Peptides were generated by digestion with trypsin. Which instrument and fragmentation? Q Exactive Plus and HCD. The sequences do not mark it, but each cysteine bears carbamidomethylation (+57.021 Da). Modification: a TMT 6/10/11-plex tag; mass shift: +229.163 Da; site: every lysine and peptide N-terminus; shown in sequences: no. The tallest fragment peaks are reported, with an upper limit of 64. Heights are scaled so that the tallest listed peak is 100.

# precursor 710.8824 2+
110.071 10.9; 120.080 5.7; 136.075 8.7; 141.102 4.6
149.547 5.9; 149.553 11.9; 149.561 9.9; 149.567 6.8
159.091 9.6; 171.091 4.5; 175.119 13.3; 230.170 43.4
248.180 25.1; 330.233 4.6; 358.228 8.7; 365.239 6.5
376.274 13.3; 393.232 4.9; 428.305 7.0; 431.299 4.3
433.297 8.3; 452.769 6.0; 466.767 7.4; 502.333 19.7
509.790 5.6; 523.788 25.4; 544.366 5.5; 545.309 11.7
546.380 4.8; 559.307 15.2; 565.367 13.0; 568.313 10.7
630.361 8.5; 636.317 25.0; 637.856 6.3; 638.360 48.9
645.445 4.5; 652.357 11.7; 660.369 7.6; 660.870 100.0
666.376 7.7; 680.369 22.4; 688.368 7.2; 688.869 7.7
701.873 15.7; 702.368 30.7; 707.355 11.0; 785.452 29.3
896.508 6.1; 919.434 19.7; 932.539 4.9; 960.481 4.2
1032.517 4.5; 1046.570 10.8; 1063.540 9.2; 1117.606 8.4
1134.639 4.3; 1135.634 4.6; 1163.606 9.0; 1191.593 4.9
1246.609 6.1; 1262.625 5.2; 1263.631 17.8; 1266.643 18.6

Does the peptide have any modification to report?
Modifications to report: none.

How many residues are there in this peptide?
It has 10 residues.

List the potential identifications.
QYDAPDLTLR (prob. 99%)

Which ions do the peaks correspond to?
136.075 imm Y
175.119 y1
230.170 cleaved tag
330.233 a1
358.228 b1
393.232 y7^2
502.333 y4
636.317 b3
701.873 prec-H2O^2
702.368 prec-NH3^2
707.355 b4
785.452 y7
919.434 b6
1032.517 b7
1063.540 y9

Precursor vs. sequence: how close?
Expected m/z 710.8853; deviation -4.1 ppm.

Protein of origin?
Putative response regulator protein (CTHT_0011400, G0S0V7, Chaetomium thermophilum), residues 389 to 398.

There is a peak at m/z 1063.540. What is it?
The ion at m/z 1063.540 is y9, corresponding to the last 9 residues (YDAPDLTLR), charge 1+.